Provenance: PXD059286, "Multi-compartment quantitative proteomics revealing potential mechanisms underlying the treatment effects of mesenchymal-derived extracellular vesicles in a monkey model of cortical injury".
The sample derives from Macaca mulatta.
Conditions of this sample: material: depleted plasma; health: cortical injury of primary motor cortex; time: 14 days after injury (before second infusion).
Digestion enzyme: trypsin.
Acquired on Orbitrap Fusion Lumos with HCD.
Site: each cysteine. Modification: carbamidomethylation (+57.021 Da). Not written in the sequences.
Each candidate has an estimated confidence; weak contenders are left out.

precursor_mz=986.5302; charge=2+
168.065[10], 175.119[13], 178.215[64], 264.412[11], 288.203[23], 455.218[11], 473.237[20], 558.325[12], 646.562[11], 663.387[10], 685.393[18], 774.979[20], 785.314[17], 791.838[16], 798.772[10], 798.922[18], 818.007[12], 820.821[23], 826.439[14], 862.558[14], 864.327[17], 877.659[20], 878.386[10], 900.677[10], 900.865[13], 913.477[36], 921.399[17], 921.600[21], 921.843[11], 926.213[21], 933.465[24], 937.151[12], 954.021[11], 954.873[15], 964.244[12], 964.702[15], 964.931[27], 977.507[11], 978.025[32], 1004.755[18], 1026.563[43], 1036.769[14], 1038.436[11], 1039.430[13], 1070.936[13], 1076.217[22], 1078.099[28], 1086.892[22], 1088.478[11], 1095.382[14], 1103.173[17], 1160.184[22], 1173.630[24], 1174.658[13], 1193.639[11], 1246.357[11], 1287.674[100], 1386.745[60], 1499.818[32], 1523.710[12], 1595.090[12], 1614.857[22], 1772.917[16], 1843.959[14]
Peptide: KAGTDLVNFLSYFVELR
Match probability: 99%
Modified residues: none
Molecular formula: C92H142N22O26
Matched intensity: 40%
Cleavages seen: 13 of 16
Measured neutral mass: 1971.046 Da
Stretches of unproven order: G3-T4, F13-E15
Peak identities: 175.12 y1, 288.20 y2, 455.22 b5-H2O, 473.24 b5, 663.39 y5, 685.39 b7, 798.92 y13-H2O++, 826.44 y6, 913.48 y7, 978.03 prec-NH3++, 1026.56 y8, 1173.63 y9, 1287.67 y10, 1386.75 y11, 1499.82 y12, 1614.86 y13, 1772.92 y15, 1843.96 y16